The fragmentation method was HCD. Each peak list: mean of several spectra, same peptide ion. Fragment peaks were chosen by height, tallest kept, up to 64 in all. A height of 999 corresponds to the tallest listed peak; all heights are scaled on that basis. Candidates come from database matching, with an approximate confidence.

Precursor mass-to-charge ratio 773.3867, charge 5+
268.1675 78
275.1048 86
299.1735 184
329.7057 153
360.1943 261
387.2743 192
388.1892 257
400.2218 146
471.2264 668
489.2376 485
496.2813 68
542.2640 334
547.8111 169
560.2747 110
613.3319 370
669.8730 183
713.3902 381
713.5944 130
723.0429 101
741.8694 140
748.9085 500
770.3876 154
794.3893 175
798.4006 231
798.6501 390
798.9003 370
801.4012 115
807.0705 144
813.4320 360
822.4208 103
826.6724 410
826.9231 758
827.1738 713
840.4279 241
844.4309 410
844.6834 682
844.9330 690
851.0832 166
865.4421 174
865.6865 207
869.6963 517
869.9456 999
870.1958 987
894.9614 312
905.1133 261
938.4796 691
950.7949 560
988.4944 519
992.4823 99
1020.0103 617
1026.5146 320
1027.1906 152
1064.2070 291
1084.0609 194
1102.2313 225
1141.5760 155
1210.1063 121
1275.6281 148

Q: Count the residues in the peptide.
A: Length: 32 residues.

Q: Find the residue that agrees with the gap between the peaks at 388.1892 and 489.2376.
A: Taking the difference yields 101.0484, in agreement with threonine (T), residue mass 101.0477.

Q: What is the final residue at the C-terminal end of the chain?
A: It is arginine (R).

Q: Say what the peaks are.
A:
938.4796 y16^2
471.2264 b4-18
1020.0103 y17^2
950.7949 y23^3
988.4944 y24^3
748.9085 y13^2
489.2376 b4
713.3902 y12^2
613.3319 y10^2
813.4320 y14^2
542.2640 b5-18
894.9614 y15^2
1064.2070 y26^3
360.1943 a3
905.1133 y22^3
388.1892 b3
1084.0609 y18^2
387.2743 y3
299.1735 int. ALN
669.8730 y11^2
547.8111 y9^2
1141.5760 y19^2
329.7057 y5^2
1275.6281 y21^2
400.2218 int. TALN
807.0705 y20^3
1210.1063 y20^2
560.2747 b5
723.0429 y18^3
275.1048 b2

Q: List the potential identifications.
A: {"Q(pyro)YITALNIIHYMHDKYSYEASLMALHDRDVIR": "firm"}

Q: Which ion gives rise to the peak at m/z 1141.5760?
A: The peak at m/z 1141.5760 belongs to y19^2, i.e. the last 19 residues (DKYSYEASLMALHDRDVIR), charge 2+.

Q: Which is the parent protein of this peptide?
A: Formate acetyltransferase 1 (pflB, P09373), residues 490 to 521.